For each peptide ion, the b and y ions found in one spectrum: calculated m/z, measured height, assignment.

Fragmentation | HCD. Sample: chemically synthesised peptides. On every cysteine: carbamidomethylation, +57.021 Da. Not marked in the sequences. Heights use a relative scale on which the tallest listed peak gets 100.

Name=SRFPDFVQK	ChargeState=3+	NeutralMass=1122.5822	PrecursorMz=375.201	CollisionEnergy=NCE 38
<peak mz="147.113" i="22"/> (y1);
<peak mz="196.108" i="1"/> (b3(2+));
<peak mz="244.140" i="100"/> (b2);
<peak mz="275.171" i="15"/> (y2);
<peak mz="374.240" i="15"/> (y3);
<peak mz="391.209" i="70"/> (b3);
<peak mz="521.308" i="6"/> (y4);
<peak mz="603.289" i="59"/> (b5);
<peak mz="636.335" i="3"/> (y5);
<peak mz="750.357" i="3"/> (b6)

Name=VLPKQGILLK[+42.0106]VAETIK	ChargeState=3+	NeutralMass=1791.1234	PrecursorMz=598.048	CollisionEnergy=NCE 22
<peak mz="147.113" i="5"/> (y1);
<peak mz="213.160" i="21"/> (b2);
<peak mz="260.197" i="1"/> (y2);
<peak mz="330.700" i="1"/> (y6(2+));
<peak mz="361.245" i="3"/> (y3);
<peak mz="368.739" i="3"/> (b7(2+));
<peak mz="415.753" i="7"/> (y7(2+));
<peak mz="425.281" i="6"/> (b8(2+));
<peak mz="472.295" i="16"/> (y8(2+));
<peak mz="481.823" i="4"/> (b9(2+));
<peak mz="490.287" i="6"/> (y4);
<peak mz="528.837" i="9"/> (y9(2+));
<peak mz="561.324" i="16"/> (y5);
<peak mz="566.876" i="21"/> (b10(2+));
<peak mz="616.410" i="9"/> (b11(2+));
<peak mz="651.929" i="4"/> (b12(2+));
<peak mz="660.393" i="28"/> (y6);
<peak mz="716.450" i="2"/> (b13(2+));
<peak mz="736.472" i="10"/> (b7);
<peak mz="766.974" i="2"/> (b14(2+));
<peak mz="790.493" i="100"/> (y14(2+));
<peak mz="823.516" i="2"/> (b15(2+));
<peak mz="830.498" i="19"/> (y7);
<peak mz="847.035" i="2"/> (y15(2+));
<peak mz="849.556" i="13"/> (b8);
<peak mz="943.582" i="11"/> (y8);
<peak mz="962.640" i="3"/> (b9);
<peak mz="1056.666" i="2"/> (y9);
<peak mz="1132.745" i="1"/> (b10)

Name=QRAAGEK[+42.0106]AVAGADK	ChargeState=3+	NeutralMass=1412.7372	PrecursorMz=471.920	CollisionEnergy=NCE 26
<peak mz="147.113" i="5"/> (y1);
<peak mz="262.140" i="11"/> (y2);
<peak mz="280.656" i="7"/> (y6(2+));
<peak mz="285.167" i="3"/> (b2);
<peak mz="307.156" i="1"/> (b6(2+));
<peak mz="316.174" i="2"/> (y7(2+));
<peak mz="333.177" i="4"/> (y3);
<peak mz="356.204" i="3"/> (b3);
<peak mz="390.198" i="39"/> (y4);
<peak mz="392.209" i="56"/> (b7(2+));
<peak mz="401.227" i="17"/> (y8(2+));
<peak mz="427.241" i="8"/> (b4);
<peak mz="427.728" i="33"/> (b8(2+));
<peak mz="461.235" i="88"/> (y5);
<peak mz="477.262" i="6"/> (b9(2+));
<peak mz="484.263" i="9"/> (b5);
<peak mz="494.259" i="1"/> (y10(2+));
<peak mz="512.780" i="1"/> (b10(2+));
<peak mz="560.304" i="73"/> (y6);
<peak mz="613.305" i="32"/> (b6);
<peak mz="631.341" i="100"/> (y7);
<peak mz="643.347" i="1"/> (y13(2+));
<peak mz="783.411" i="15"/> (b7);
<peak mz="801.446" i="8"/> (y8);
<peak mz="854.448" i="28"/> (b8);
<peak mz="953.516" i="1"/> (b9)

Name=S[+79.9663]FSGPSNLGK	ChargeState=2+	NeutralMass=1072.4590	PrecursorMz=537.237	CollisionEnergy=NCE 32
<peak mz="147.113" i="43"/> (y1);
<peak mz="204.134" i="75"/> (y2);
<peak mz="308.177" i="11"/> (y6(2+));
<peak mz="315.074" i="23"/> (b2);
<peak mz="317.218" i="25"/> (y3);
<peak mz="336.687" i="3"/> (y7(2+));
<peak mz="402.106" i="9"/> (b3);
<peak mz="431.261" i="14"/> (y4);
<peak mz="518.293" i="15"/> (y5);
<peak mz="615.346" i="100"/> (y6);
<peak mz="672.367" i="100"/> (y7);
<peak mz="759.400" i="80"/> (y8)

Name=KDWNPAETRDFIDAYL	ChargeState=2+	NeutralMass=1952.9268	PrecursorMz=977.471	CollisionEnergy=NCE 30
<peak mz="244.129" i="16"/> (b2);
<peak mz="295.165" i="24"/> (y2);
<peak mz="430.208" i="20"/> (b3);
<peak mz="544.251" i="20"/> (b4);
<peak mz="607.283" i="8"/> (b10(2+));
<peak mz="641.304" i="4"/> (b5);
<peak mz="680.818" i="12"/> (b11(2+));
<peak mz="712.341" i="4"/> (b6);
<peak mz="737.360" i="28"/> (b12(2+));
<peak mz="794.873" i="100"/> (b13(2+));
<peak mz="830.392" i="80"/> (b14(2+));
<peak mz="841.384" i="12"/> (b7);
<peak mz="911.923" i="76"/> (b15(2+));
<peak mz="1012.510" i="4"/> (y8);
<peak mz="1113.557" i="20"/> (y9);
<peak mz="1213.560" i="4"/> (b10);
<peak mz="1242.600" i="4"/> (y10);
<peak mz="1313.637" i="8"/> (y11);
<peak mz="1410.690" i="56"/> (y12);
<peak mz="1524.733" i="4"/> (y13)

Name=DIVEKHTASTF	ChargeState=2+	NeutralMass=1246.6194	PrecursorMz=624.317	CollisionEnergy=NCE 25
<peak mz="166.086" i="23"/> (y1);
<peak mz="229.118" i="98"/> (b2);
<peak mz="267.134" i="52"/> (y2);
<peak mz="328.187" i="32"/> (b3);
<peak mz="354.166" i="16"/> (y3);
<peak mz="396.206" i="2"/> (y7(2+));
<peak mz="412.219" i="6"/> (b7(2+));
<peak mz="425.203" i="4"/> (y4);
<peak mz="447.738" i="15"/> (b8(2+));
<peak mz="457.229" i="12"/> (b4);
<peak mz="460.727" i="8"/> (y8(2+));
<peak mz="491.254" i="24"/> (b9(2+));
<peak mz="510.261" i="100"/> (y9(2+));
<peak mz="526.251" i="7"/> (y5);
<peak mz="541.777" i="45"/> (b10(2+));
<peak mz="566.803" i="18"/> (y10(2+));
<peak mz="585.324" i="3"/> (b5);
<peak mz="663.310" i="14"/> (y6);
<peak mz="722.383" i="4"/> (b6);
<peak mz="791.405" i="20"/> (y7);
<peak mz="823.431" i="11"/> (b7);
<peak mz="894.468" i="22"/> (b8);
<peak mz="920.447" i="33"/> (y8);
<peak mz="981.500" i="15"/> (b9);
<peak mz="1019.516" i="33"/> (y9);
<peak mz="1082.548" i="2"/> (b10)

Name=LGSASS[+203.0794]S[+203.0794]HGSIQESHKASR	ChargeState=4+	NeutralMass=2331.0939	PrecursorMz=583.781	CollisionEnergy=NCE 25
<peak mz="171.113" i="100"/> (b2);
<peak mz="258.145" i="31"/> (b3);
<peak mz="299.675" i="10"/> (y5(2+));
<peak mz="329.182" i="9"/> (b4);
<peak mz="333.188" i="30"/> (y3);
<peak mz="343.191" i="29"/> (y6(2+));
<peak mz="407.712" i="7"/> (y7(2+));
<peak mz="416.214" i="9"/> (b5);
<peak mz="461.283" i="30"/> (y4);
<peak mz="600.310" i="66"/> (y11(2+));
<peak mz="668.839" i="59"/> (y12(2+));
<peak mz="685.374" i="16"/> (y6);
<peak mz="721.337" i="30"/> (y17(3+));
<peak mz="740.344" i="37"/> (y18(3+));
<peak mz="813.895" i="12"/> (y13(2+));
<peak mz="814.417" i="12"/> (y7);
<peak mz="942.475" i="13"/> (y8)